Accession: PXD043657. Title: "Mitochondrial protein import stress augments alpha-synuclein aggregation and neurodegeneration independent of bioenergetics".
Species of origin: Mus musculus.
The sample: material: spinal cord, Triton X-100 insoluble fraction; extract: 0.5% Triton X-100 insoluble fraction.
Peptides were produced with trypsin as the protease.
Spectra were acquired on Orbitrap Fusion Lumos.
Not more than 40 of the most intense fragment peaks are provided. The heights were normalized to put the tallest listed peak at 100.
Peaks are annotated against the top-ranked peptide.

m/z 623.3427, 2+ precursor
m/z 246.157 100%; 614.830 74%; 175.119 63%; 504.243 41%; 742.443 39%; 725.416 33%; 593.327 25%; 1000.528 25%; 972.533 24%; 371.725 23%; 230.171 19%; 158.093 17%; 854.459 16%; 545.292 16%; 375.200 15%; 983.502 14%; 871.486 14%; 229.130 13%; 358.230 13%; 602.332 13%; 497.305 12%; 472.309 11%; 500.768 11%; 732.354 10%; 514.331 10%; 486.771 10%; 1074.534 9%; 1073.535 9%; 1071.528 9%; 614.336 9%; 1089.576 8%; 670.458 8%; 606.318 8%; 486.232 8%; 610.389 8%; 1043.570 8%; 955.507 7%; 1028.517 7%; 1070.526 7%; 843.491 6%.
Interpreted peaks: y1 +R = 175.119 | y2 +A = 246.157 | y3 +E = 375.200 | y4 +E = 504.243 | y6 +LD = 732.354 | b1 +(tmt)-Q = 358.230 | b2 +R = 514.331 | b4 +LD = 742.443 | b4(2+) = 371.725 | b5 +E = 871.486 | b6 +E = 1000.528 | b6(2+) = 500.768 | y1-NH3 = 158.093 | y2-NH3 = 229.130 | y4-H2O = 486.232 | b2-NH3 = 497.305 | b3-NH3 = 610.389 | b4-NH3 = 725.416 | b5-NH3 = 854.459 | b6-NH3 = 983.502 | a5 = 843.491 | a6 = 972.533 | prec-H2O(2+) = 614.336 | prec-NH3(2+) = 614.830 | cleaved tag = 230.171
Sequence: (tmt)-QRLDEEAR (very high)
Molecular formula: C48[13C]4H89N16[15N]O18
Mass error: +2.6 ppm
Backbone bonds with an ion: 6 of 7
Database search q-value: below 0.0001
Source protein: Neurofilament heavy polypeptide (Nefh, P19246)
Measured neutral mass: 1244.671 Da